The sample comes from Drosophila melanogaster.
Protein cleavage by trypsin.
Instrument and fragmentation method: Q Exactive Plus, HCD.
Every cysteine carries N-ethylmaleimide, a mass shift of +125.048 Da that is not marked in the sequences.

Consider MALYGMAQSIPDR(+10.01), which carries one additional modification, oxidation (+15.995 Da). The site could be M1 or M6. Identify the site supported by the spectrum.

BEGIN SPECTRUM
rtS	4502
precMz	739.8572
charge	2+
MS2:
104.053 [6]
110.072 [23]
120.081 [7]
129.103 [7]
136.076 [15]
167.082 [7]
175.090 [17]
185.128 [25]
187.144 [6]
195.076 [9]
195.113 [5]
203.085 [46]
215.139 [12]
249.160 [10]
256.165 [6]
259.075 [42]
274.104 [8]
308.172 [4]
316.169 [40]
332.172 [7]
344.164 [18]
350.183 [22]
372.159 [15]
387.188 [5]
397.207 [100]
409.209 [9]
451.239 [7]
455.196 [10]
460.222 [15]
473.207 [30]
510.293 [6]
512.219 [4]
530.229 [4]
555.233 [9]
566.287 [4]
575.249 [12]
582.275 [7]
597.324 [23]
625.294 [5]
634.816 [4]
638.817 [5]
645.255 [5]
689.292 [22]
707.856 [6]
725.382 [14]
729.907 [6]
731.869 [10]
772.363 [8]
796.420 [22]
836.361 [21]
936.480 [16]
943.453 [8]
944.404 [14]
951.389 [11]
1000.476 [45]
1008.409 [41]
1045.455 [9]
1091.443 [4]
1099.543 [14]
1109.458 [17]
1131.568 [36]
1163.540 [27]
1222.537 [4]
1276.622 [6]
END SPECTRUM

Take b2 at 203.085, b3 at 316.169 and y9 at 1000.476: this evidence fits M6 and not M1. Site = M6; peptide = MALYGM(+15.99)AQSIPDR(+10.01).

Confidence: 0.99
Fragment ions:
| m/z | ion |
|---|---|
| 104.05 | imm. M |
| 136.08 | imm. Y |
| 175.09 | a2 |
| 185.13 | y1 |
| 203.09 | b2 |
| 316.17 | b3 |
| 397.21 | y3 |
| 510.29 | y4 |
| 582.28 | y10++ |
| 597.32 | y5 |
| 638.82 | y11++ |
| 707.86 | precursor-CH4SO++ |
| 725.38 | y6 |
| 796.42 | y7 |
| 936.48 | y9-CH4SO |
| 943.45 | y8 |
| 1000.48 | y9 |
| 1099.54 | y10-CH4SO |
| 1163.54 | y10 |
| 1276.62 | y11 |